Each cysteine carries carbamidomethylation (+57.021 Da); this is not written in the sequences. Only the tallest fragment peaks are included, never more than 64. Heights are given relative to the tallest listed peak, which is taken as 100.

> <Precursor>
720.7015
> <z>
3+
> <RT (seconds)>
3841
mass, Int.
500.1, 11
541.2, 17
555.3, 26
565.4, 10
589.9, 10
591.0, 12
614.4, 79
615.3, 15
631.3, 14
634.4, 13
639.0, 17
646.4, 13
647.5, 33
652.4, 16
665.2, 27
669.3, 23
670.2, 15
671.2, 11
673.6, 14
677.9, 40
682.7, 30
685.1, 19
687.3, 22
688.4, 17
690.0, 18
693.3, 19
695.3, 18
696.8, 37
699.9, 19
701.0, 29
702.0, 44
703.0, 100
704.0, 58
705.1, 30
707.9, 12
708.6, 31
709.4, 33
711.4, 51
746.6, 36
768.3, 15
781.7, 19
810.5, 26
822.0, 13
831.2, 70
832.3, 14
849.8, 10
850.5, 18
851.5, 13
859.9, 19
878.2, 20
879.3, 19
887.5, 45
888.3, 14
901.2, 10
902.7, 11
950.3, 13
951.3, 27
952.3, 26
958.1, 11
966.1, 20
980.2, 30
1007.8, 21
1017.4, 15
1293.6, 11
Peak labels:
665.2  y5
1293.6  y11
647.5  y11 2+
696.8  y12 2+
746.6  y13 2+
810.5  y15 2+
859.9  y16 2+
541.2  b5
669.3  b7
768.3  b8
951.3  b18 2+
1007.8  b19 2+
652.4  b7-NH3
850.5  b9-NH3
851.5  b9-NH3 isotope
Proposed peptide: LVNDVGAVVNNDADVNQYLK
ID confidence: secure
Other contenders: none found
Mods: none
Calculated mass: 2159.0859 Da
Error: -1.5 ppm
Cleavages seen: 8 of 19
Order not shown by the fragments: L1-D4, G6-A7, N10-V15, N16-Y18

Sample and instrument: The digestion used trypsin. The spectra were recorded with CID fragmentation. Fragment m/z values are accurate only to about 0.5.